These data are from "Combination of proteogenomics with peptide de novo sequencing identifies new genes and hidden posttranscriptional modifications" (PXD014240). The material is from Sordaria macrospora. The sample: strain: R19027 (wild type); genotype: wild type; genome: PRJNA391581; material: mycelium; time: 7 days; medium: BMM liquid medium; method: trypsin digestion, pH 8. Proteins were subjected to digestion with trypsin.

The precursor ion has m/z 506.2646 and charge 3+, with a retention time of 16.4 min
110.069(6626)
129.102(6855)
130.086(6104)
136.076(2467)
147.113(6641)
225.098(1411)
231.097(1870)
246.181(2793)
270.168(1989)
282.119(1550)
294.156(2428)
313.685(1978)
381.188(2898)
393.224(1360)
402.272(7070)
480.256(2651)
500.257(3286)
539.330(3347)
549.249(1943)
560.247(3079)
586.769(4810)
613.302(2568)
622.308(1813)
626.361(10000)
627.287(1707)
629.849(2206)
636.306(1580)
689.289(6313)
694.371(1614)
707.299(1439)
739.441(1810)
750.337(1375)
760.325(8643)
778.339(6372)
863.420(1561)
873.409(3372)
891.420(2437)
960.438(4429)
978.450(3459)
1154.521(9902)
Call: EEYREAISHGVVK (99%)
Modified residues: none
Formula: C66H105N19O22
Theoretical neutral mass: 1515.7682 Da
Precursor error: +2.5 ppm
Matched intensity: 89%
From protein: Fructose-bisphosphate aldolase (SMACR_08213, A0A8S8ZDL3)
Location: 276-288
Species: Sordaria macrospora
Neutral mass: 1515.772 Da
Stretches of unproven order: Y3-E5
Assigned peaks: 129.102 = y1-H2O, 130.086 = y1-NH3, 136.076 = imm Y, 147.113 = y1, 225.098 = int. SH, 231.097 = a2, 246.181 = y2, 270.168 = y5++, 282.119 = int. SHG, 294.156 = int. HGV, 313.685 = y6++, 381.188 = int. SHGV, 393.224 = int. HGVV, 402.272 = y4, 500.257 = precursor-H2O+++, 539.330 = y5, 549.249 = b9-H2O++, 560.247 = b4-H2O, 586.769 = b10++, 626.361 = y6, 629.849 = y11++, 636.306 = b11++, 689.289 = b5-H2O, 694.371 = y12++, 707.299 = b5, 739.441 = y7, 750.337 = a6, 760.325 = b6-H2O, 778.339 = b6, 863.420 = a7, 873.409 = b7-H2O, 891.420 = b7, 960.438 = b8-H2O, 978.450 = b8, 1154.521 = b10-H2O